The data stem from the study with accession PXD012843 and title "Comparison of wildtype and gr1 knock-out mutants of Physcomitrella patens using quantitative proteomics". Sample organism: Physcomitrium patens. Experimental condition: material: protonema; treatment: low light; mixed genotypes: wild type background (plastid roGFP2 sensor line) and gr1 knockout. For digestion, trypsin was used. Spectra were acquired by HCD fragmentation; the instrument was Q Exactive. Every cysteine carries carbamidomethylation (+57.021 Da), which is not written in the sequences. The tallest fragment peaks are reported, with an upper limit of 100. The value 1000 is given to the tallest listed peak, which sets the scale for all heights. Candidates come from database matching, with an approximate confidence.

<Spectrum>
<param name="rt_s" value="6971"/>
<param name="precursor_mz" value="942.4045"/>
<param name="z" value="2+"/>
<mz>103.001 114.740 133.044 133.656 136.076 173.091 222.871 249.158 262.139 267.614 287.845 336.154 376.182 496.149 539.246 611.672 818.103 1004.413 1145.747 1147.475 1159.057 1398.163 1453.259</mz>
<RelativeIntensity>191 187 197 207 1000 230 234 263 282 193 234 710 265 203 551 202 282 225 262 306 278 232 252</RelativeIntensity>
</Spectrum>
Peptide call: TAYICQDCGYIYNDK
ID confidence: 90%
Alternative assignments: none found
Modified residues: only the fixed ones
Precursor error: +4.2 ppm
Bond coverage: 6 of 14
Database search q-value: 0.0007
Taxon: Physcomitrium patens
Observed mass: 1882.794 Da
Order not fixed by the main ion series: T1-A2, I4-Q6, D7-I11, D14-K15
Assignments: y2 at 262.139; y3 at 376.182; y4 at 539.246; y9 at 1147.475; b2 at 173.091; b3 at 336.154; internal-DCGY at 496.149; immonium C(cam) at 133.044; immonium Y at 136.076